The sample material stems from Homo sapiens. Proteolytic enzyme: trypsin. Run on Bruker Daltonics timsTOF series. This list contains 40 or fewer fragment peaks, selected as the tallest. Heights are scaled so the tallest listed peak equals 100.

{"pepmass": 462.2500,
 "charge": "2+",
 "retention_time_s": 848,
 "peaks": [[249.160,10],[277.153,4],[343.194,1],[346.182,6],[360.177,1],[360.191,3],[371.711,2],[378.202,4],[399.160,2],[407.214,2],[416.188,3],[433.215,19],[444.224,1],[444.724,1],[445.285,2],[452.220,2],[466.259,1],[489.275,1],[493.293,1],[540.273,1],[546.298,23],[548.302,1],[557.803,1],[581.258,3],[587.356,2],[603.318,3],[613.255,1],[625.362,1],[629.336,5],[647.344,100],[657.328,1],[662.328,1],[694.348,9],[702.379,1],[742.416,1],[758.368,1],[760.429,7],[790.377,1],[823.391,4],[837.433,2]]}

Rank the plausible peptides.
YITISGNR
Assignment confidence: 99%
Next best: none

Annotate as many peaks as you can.
249.16 a2 | 277.15 b2 | 346.18 y3 | 360.19 b3-H2O | 371.71 y7-H2O++ | 378.20 b3 | 416.19 y4-NH3 | 433.22 y4 | 546.30 y5 | 629.34 y6-H2O | 647.34 y6 | 742.42 y7-H2O | 760.43 y7

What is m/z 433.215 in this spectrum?
m/z 433.215 = y4; the last 4 residues (SGNR), charge 1+.

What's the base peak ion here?
At m/z 647.344: y6, corresponding to the last 6 residues (TISGNR), charge 1+.

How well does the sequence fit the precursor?
m/z calculated: 462.2509. Resulting error: -1.9 ppm.

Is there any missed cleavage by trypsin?
Count: 0.